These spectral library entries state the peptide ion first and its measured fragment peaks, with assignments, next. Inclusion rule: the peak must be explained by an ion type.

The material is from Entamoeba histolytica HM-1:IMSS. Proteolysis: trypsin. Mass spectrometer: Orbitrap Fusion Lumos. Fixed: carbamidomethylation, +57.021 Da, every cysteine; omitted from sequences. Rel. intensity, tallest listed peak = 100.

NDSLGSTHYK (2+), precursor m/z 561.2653
129.102 | 22.4 <y1-H2O>
130.086 | 9.4 <y1-NH3>
136.076 | 4.2 <immonium Y>
147.113 | 17.2 <y1>
173.128 | 12.8 <SL-CO internal>
201.124 | 4.4 <SL internal>
202.082 | 25.3 <a2>
212.066 | 9.5 <b2-H2O>
213.051 | 12.7 <b2-NH3>
230.077 | 65.0 <b2>
299.099 | 32.9 <b3-H2O>
300.083 | 6.7 <b3-NH3>
301.130 | 7.4 <HY internal>
310.176 | 11.1 <y2>
317.109 | 21.0 <b3>
383.168 | 13.8 <GSTH internal>
403.215 | 4.4 <y7++>
446.730 | 4.4 <y8++>
447.235 | 16.6 <y3>
548.283 | 8.1 <y4>
635.316 | 11.9 <y5>
674.326 | 8.2 <y6-H2O>
692.335 | 100.0 <y6>
805.420 | 31.8 <y7>
892.450 | 42.4 <y8>
1007.480 | 9.0 <y9>
How sure: very high

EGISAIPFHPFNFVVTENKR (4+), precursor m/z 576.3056
159.076 | 19.5 <a2>
169.061 | 25.7 <b2-H2O>
175.119 | 22.8 <y1>
187.071 | 24.9 <b2>
272.160 | 9.8 <a3>
282.145 | 14.5 <b3-H2O>
324.177 | 12.6 <y5++>
369.177 | 14.1 <b4-H2O>
373.711 | 11.2 <y6++>
382.187 | 37.7 <PFH internal>
417.256 | 14.1 <y3>
546.300 | 15.0 <y4>
577.969 | 23.2 <y14+++>
647.347 | 73.6 <y5>
675.861 | 33.3 <y11++>
735.386 | 14.4 <y12-H2O++>
740.351 | 14.6 <PFHPFN internal>
744.391 | 17.2 <y12++>
744.892 | 17.5 <y12++ M+1>
746.415 | 100.0 <y6>
845.484 | 19.3 <y7>
866.451 | 52.7 <y14++>
1106.595 | 12.0 <y9>
1253.658 | 8.6 <y10>
1350.715 | 57.9 <y11>
How sure: very high

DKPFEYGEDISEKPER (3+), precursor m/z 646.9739
173.128 | 9.3 <IS-CO internal>
175.119 | 35.8 <y1>
187.071 | 7.2 <GE internal>
201.123 | 9.6 <IS internal>
217.134 | 83.6 <PF-CO internal>
226.119 | 98.5 <b2-H2O>
227.103 | 13.2 <b2-NH3>
244.129 | 30.3 <b2>
245.128 | 58.4 <PF internal>
249.124 | 9.7 <FE-CO internal>
265.159 | 7.3 <y4++>
277.118 | 16.1 <FE internal>
302.098 | 10.5 <GED internal>
373.196 | 23.3 <y6++>
374.171 | 58.9 <PFE internal>
401.214 | 88.0 <y3>
429.738 | 35.8 <y7++>
465.161 | 11.4 <YGED internal>
487.251 | 8.6 <y8++>
529.309 | 40.9 <y4>
537.237 | 18.1 <PFEY internal>
565.933 | 45.0 <y14+++>
580.283 | 29.0 <y10++>
608.633 | 7.6 <y15+++>
641.302 | 6.0 <prec-NH3+++>
658.351 | 30.3 <y5>
661.814 | 53.1 <y11++>
717.329 | 20.2 <y12-H2O++>
723.300 | 10.7 <PFEYGE internal>
726.335 | 52.2 <y12++>
745.383 | 98.9 <y6>
799.870 | 45.8 <y13++>
848.395 | 100.0 <y14++>
858.467 | 31.4 <y7>
966.420 | 6.2 <b8>
973.494 | 34.7 <y8>
1081.445 | 22.5 <b9>
1102.539 | 13.7 <y9>
1159.558 | 59.5 <y10>
1322.620 | 51.4 <y11>
1451.663 | 33.3 <y12>
1598.728 | 11.7 <y13>
How sure: very high